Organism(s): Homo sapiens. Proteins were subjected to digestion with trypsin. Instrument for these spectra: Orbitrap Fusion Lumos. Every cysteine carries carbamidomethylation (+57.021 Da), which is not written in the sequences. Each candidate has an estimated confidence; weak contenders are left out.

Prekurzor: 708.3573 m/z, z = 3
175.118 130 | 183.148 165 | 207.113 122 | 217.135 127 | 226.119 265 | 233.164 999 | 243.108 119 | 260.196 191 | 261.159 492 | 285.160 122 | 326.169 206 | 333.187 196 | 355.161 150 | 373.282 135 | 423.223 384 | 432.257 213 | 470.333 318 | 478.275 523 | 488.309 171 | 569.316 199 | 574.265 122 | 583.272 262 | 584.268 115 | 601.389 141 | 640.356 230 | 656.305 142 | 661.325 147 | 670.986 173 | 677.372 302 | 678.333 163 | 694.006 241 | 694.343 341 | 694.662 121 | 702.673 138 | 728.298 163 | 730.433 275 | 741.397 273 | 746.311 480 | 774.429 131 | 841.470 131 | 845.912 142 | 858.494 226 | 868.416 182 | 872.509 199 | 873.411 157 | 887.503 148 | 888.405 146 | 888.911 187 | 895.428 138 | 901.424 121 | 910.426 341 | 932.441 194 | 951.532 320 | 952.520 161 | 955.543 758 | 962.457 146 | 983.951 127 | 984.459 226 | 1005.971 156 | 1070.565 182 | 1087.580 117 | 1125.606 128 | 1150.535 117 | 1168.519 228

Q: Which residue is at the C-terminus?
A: K = lysine.

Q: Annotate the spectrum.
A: 955.543 -> y(8) | 478.275 -> y(8)²⁺ | 746.311 -> b(7) | 423.223 -> PPLD internal | 730.433 -> y(6) | 583.272 -> PQELD internal | 1168.519 -> b(11) | 858.494 -> y(7) | 326.169 -> PLD internal | 932.441 -> b(17)²⁺ | 260.196 -> y(2) | 1070.565 -> y(9) | 488.309 -> y(4) | 728.298 -> b(7)-H2O | 355.161 -> PQE internal | 601.389 -> y(5) | 702.673 -> precursor-NH3³⁺ | 373.282 -> y(3) | 841.470 -> y(7)-NH3 | 1150.535 -> b(11)-H2O

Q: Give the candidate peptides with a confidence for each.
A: GDSFTHTPPLDPQELDILK, 99%

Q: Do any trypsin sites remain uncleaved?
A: None present.

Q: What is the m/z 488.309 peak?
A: m/z 488.309, ion y(4), the last 4 residues (DILK), charge 1+.

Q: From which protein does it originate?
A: Epidermal growth factor receptor (EGFR, P00533), residues 378 to 396.

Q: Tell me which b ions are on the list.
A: b7, b11 and b17.